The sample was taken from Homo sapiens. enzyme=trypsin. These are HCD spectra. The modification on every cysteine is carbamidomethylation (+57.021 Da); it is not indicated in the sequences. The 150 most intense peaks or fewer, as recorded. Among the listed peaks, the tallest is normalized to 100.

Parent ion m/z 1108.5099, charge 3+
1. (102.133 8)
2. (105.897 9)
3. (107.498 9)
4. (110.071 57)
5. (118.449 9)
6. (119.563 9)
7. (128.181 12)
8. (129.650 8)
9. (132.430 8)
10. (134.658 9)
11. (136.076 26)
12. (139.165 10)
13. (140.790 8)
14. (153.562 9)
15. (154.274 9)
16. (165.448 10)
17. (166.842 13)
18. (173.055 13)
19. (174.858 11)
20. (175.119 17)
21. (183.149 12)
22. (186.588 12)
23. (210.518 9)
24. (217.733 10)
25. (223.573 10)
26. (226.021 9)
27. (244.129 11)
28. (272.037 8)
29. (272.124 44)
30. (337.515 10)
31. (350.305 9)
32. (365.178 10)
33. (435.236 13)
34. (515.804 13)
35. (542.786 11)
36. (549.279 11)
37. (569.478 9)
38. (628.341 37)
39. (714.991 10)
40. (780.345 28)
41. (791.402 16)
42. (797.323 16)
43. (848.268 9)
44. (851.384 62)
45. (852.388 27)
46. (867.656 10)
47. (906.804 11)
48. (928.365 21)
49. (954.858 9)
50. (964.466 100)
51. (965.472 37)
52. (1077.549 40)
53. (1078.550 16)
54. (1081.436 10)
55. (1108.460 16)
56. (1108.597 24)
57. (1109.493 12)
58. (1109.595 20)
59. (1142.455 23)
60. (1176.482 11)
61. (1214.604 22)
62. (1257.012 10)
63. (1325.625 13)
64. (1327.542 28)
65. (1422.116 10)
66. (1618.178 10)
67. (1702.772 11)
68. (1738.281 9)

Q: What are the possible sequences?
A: (carb)-EVLCDHMVDGQPLAEDSGLHIIAACNPYR - 0.99

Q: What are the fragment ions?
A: [(964.466, "y(8)"), (851.384, "y(7)"), (110.071, "imm. H"), (272.124, "b(2)"), (1077.549, "y(9)"), (965.472, "y(8) isotope"), (780.345, "y(6)"), (1327.542, "b(11)"), (852.388, "y(7) isotope"), (136.076, "imm. Y"), (1142.455, "b(9)"), (1214.604, "y(10)"), (928.365, "b(7)"), (175.119, "y(1)"), (1078.550, "y(9) isotope"), (797.323, "b(6)"), (173.055, "b(1)"), (435.236, "y(3)"), (549.279, "y(4)"), (244.129, "a(2)")]